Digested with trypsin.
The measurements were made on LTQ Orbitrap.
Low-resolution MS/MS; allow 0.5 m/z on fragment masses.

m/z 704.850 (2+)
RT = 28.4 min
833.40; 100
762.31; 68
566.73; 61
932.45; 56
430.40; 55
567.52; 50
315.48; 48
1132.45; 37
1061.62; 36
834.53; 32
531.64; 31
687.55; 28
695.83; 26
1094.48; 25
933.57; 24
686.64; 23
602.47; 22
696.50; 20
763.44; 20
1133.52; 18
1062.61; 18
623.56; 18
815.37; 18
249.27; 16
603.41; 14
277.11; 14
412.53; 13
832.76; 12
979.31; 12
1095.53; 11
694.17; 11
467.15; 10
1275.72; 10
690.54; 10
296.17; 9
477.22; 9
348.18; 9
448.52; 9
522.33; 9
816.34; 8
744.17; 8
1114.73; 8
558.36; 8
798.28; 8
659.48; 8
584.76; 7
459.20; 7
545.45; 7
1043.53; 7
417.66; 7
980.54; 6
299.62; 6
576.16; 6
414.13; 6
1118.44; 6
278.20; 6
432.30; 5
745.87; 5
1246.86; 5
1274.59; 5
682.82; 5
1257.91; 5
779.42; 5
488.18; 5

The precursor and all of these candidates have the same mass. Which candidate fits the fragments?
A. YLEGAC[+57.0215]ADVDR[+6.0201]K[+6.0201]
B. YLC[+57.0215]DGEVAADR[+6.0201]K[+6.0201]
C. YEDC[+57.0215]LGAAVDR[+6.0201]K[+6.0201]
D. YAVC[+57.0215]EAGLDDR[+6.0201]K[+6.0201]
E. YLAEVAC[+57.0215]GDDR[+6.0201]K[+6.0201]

E = YLAEVAC[+57.0215]GDDR[+6.0201]K[+6.0201]. In terms of matched b and y ions, the counts are 9 for A, 8 for B, 6 for C, 7 for D and 20 for E.

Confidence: 0.99
Matched peaks:
249.27: a2
277.11: b2
315.48: y2
348.18: b3
430.40: y3
459.20: b4-18
467.15: y8^2
477.22: b4
531.64: y9^2
545.45: y4
558.36: b5-18
566.73: y10^2
576.16: b5
602.47: y5
623.56: y11^2
695.83: prec-18^2
762.31: y6
763.44: y6 isotope
779.42: a7
815.37: y7-18
816.34: y7-18 isotope
833.40: y7
834.53: y7 isotope
932.45: y8
933.57: y8 isotope
979.31: b9
1043.53: y9-18
1061.62: y9
1062.61: y9 isotope
1094.48: b10
1095.53: b10 isotope
1114.73: y10-18
1132.45: y10
1133.52: y10 isotope